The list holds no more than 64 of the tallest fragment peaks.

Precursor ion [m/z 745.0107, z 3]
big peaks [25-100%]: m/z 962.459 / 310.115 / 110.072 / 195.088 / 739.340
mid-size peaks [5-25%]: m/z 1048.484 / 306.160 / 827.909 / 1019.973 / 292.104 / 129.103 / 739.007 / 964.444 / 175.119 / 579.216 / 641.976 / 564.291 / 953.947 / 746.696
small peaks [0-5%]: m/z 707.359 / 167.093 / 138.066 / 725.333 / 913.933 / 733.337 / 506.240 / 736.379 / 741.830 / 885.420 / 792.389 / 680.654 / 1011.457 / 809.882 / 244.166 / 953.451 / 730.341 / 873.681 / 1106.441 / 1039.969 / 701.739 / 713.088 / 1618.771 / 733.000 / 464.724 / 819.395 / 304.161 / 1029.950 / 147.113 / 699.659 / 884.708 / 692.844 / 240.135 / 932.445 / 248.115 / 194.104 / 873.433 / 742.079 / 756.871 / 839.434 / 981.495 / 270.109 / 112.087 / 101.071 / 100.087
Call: HGDPGDAAQQEAKHREAEMR (firm, 99%)
Calculated monoisotopic mass: 2232.0090 Da | Precursor error: +0.6 ppm | Share of listed intensity explained: 86% | Cleavages seen: 14 of 19 | Precursor neutral mass: 2232.010 Da
Ions assigned:
- Q immonium, 101.07
- H immonium, 110.07
- R-NH3 immonium, 112.09
- a2, 167.09
- y1, 175.12
- b2, 195.09
- int GDP, 270.11
- b3-H2O, 292.10
- y2, 306.16
- b3, 310.12
- y7²⁺, 464.72
- y4, 506.24
- y9²⁺, 564.29
- b6, 579.22
- y17³⁺, 641.98
- y11²⁺, 692.84
- precursor-H2O³⁺, 739.01
- precursor-NH3³⁺, 739.34
- y12²⁺, 756.87
- y13²⁺, 792.39
- y14-NH3²⁺, 819.40
- y14²⁺, 827.91
- y15²⁺, 885.42
- y16²⁺, 913.93
- y17-H2O²⁺, 953.45
- y17-NH3²⁺, 953.95
- y17²⁺, 962.46
- b18²⁺, 964.44
- y18-NH3²⁺, 1011.46
- y18²⁺, 1019.97
- b19²⁺, 1029.95
- y19-NH3²⁺, 1039.97
- y19²⁺, 1048.48
- b11, 1106.44

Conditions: The sample under study is from Homo sapiens. Sample conditions: strain: K562; material: cytoplasmic fraction; extract: total protein; method: nanoLC-MS/MS Q Exactive Plus, data-dependent. Proteins were subjected to digestion with trypsin. The technique used to fragment the peptides was HCD.